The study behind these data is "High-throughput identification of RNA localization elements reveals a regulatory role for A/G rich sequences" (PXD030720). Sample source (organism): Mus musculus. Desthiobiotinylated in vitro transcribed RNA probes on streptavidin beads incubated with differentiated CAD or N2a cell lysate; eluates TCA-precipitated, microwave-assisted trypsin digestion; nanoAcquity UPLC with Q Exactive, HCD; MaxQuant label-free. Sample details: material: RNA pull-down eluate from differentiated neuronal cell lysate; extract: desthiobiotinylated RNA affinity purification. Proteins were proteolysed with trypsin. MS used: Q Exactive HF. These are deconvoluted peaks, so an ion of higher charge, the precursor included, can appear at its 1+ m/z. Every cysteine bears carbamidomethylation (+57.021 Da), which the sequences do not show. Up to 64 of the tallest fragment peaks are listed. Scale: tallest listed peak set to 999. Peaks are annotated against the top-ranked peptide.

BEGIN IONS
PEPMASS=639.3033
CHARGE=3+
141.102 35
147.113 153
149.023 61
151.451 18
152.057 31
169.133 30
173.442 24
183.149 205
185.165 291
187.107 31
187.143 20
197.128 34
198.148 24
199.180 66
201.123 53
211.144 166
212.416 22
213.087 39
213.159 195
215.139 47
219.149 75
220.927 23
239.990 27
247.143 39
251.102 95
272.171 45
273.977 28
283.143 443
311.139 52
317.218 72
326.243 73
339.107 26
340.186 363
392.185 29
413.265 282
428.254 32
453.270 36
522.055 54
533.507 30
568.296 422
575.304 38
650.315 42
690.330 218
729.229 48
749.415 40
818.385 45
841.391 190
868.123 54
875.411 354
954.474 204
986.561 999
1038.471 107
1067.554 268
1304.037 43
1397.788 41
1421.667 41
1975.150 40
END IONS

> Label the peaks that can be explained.
ion	m/z
y1	147.113
y3	317.218
y5	575.304
y6	690.330
y7	818.385
y8	875.411
y9	1038.471
b2	311.139
b5	650.315
y4-H2O	428.254
a2	283.143
PLE internal	340.186
PLEI internal	453.270
PLEID internal	568.296

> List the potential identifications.
FYPLEIDYGQDEEAVK [almost certain]